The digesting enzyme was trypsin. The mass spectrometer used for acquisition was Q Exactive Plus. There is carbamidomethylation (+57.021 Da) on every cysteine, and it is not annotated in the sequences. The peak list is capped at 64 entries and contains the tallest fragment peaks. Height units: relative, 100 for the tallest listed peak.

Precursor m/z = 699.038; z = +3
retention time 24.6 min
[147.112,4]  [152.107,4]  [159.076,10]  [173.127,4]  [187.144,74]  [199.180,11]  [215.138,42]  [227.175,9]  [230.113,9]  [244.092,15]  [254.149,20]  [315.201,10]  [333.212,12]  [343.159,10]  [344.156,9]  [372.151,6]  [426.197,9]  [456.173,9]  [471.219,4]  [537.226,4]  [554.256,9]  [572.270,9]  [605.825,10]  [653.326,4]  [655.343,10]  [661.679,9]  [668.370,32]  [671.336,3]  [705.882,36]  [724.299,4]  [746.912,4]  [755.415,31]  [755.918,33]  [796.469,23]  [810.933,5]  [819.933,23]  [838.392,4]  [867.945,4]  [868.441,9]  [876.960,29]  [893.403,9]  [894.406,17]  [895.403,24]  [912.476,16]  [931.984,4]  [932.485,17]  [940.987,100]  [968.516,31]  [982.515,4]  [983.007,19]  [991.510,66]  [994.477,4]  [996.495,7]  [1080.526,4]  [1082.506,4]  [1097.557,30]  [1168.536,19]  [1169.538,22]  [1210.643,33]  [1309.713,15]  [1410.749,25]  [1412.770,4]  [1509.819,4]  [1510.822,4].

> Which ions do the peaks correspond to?
m/z 147.112: y1+
m/z 333.212: y3+
m/z 668.370: y6+
m/z 796.469: y7+
m/z 968.516: y9+
m/z 1097.557: y10+
m/z 1210.643: y11+
m/z 605.825: y11++
m/z 1309.713: y12+
m/z 1410.749: y13+
m/z 705.882: y13++
m/z 1509.819: y14+
m/z 755.415: y14++
m/z 819.933: y15++
m/z 876.960: y16++
m/z 912.476: y17++
m/z 940.987: y18++
m/z 991.510: y19++
m/z 215.138: b2+
m/z 315.201: y3-H2O+
m/z 1080.526: y10-NH3+
m/z 746.912: y14-NH3++
m/z 810.933: y15-H2O++
m/z 867.945: y16-H2O++
m/z 931.984: y18-H2O++
m/z 932.485: y18-NH3++
m/z 982.515: y19-H2O++
m/z 983.007: y19-NH3++
m/z 254.149: b3-H2O+
m/z 868.441: b9-NH3+
m/z 187.144: a2+
m/z 159.076: internal TG
m/z 230.113: internal TGA
m/z 244.092: internal NE
m/z 343.159: internal NEV
m/z 344.156: internal TGAN
m/z 372.151: internal GANE
m/z 755.918: y14++ iso1
m/z 1510.822: y14+ iso1

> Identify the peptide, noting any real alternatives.
- ITGANEVTVLEGDKPTHSVK, firm, 99%

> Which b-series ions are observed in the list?
b2.

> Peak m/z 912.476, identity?
The ion at m/z 912.476 is y17++, corresponding to the last 17 residues (ANEVTVLEGDKPTHSVK), charge 2+.

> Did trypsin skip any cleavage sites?
No missed cleavages.

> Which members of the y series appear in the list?
y1, y3, y6, y7, y9, y10, y11, y12, y13, y14, y15, y16, y17, y18 and y19.